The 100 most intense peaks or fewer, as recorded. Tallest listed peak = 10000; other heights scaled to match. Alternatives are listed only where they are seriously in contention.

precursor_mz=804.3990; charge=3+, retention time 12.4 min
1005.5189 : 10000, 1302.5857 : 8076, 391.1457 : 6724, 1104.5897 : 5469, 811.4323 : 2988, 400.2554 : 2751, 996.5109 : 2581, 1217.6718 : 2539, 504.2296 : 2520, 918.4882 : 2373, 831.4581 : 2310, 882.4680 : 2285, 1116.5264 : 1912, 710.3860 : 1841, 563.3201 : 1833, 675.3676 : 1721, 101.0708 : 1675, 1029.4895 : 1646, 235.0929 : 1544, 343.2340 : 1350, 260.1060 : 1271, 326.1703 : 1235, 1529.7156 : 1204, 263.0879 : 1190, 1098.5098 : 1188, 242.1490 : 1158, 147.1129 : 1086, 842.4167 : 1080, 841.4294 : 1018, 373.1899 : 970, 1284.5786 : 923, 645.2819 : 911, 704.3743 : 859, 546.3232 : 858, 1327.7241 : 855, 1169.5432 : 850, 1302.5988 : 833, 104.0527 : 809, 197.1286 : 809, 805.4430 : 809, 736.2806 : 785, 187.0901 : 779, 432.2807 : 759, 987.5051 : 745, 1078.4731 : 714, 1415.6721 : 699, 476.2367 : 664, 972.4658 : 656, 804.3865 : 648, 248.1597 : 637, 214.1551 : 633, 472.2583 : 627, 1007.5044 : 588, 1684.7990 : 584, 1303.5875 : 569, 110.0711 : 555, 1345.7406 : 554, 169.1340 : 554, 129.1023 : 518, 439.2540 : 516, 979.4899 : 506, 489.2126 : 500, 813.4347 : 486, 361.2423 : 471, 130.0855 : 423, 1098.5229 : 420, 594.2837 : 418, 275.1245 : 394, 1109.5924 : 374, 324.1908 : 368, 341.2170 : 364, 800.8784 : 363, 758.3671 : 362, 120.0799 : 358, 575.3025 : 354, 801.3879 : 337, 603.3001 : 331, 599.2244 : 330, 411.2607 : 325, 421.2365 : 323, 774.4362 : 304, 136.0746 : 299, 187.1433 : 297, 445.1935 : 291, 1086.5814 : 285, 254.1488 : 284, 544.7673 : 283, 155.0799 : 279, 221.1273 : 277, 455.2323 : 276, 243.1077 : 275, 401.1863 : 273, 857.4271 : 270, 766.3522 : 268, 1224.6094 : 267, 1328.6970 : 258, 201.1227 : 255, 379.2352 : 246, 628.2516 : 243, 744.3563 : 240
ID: [-17.0265]-QLTLQHHMGSADLNATFYGPVK
How sure: 0.99
Monoisotopic mass: 2410.1740 Da
Precursor mass error: +0.5 ppm
Backbone bonds with an ion: 17 of 21
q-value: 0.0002
Residues whose order the peaks leave open: Q1-T3, Q5-H6, P20-V21
Ions assigned: 147.1129 is y1; 343.2340 is y3; 400.2554 is y4; 563.3201 is y5; 710.3860 is y6; 811.4323 is y7; 882.4680 is y8; 996.5109 is y9; 1109.5924 is y10; 1224.6094 is y11; 326.1703 is b3; 439.2540 is b4; 704.3743 is b6; 841.4294 is b7; 972.4658 is b8; 1029.4895 is b9; 1116.5264 is b10; 594.2837 is b11++; 1302.5857 is b12; 1415.6721 is b13; 1529.7156 is b14; 800.8784 is b15++; 129.1023 is y1-H2O; 130.0855 is y1-NH3; 979.4899 is y9-NH3; 1098.5098 is b10-H2O; 1169.5432 is b11-H2O; 1284.5786 is b12-H2O; 197.1286 is a2; 411.2607 is a4; 813.4347 is a7; 155.0799 is internal GP; 214.1551 is internal LQ-CO; 242.1490 is internal LQ; 254.1488 is internal GPV; 275.1245 is internal HH; 101.0708 is Imm-Q; 104.0527 is Imm-M; 110.0711 is Imm-H; 120.0799 is Imm-F; 136.0746 is Imm-Y; 1303.5875 is b12 isotope
Probably co-isolated: MMQLVSSGVENALTK, 2+, precursor 804.41. Ions: 248.1597 is y2; 263.0879 is b2; 361.2423 is y3; 391.1457 is b3; 432.2807 is y4; 504.2296 is b4; 546.3232 is y5; 603.3001 is b5; 675.3676 is y6; 774.4362 is y7; 831.4581 is y8; 918.4882 is y9; 1005.5189 is y10; 1104.5897 is y11; 1217.6718 is y12

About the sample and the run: The peptides result from digestion with trypsin. The instrument in this experiment was Orbitrap Fusion Lumos.